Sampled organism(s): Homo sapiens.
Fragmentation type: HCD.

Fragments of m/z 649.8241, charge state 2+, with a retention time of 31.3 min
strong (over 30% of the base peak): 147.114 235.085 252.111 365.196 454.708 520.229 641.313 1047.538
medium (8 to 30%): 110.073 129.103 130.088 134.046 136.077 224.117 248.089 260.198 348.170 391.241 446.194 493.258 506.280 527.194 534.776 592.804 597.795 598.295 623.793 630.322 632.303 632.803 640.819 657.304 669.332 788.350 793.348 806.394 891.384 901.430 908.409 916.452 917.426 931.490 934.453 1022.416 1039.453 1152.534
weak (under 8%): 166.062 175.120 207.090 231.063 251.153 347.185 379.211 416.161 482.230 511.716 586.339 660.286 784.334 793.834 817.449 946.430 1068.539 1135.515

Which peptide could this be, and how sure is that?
{"NHLQHYDMLK": "99%"}

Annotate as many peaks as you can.
y1	147.114
y2	260.198
y3	391.241
y5	669.332
y6	806.394
y7	934.453
y8	1047.538
y9++	592.804
b2	252.111
b3	365.196
b4	493.258
b5	630.322
b7	908.409
b7++	454.708
b8	1039.453
b8++	520.229
b9	1152.534
y1-H2O	129.103
y1-NH3	130.088
y7-NH3	917.426
b2-NH3	235.085
b3-H2O	347.185
b3-NH3	348.170
b7-NH3	891.384
b7-NH3++	446.194
b8-NH3	1022.416
b8-NH3++	511.716
b9-NH3	1135.515
a2	224.117
parent-H2O++	640.819
parent-NH3++	641.313
int HL	251.153
int HLQ	379.211
int HYD	416.161
Imm-H	110.073
Imm-Y	136.077

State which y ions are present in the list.
y1, y2, y3, y5, y6, y7, y8 and y9.

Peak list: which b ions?
b2, b3, b4, b5, b7, b8 and b9.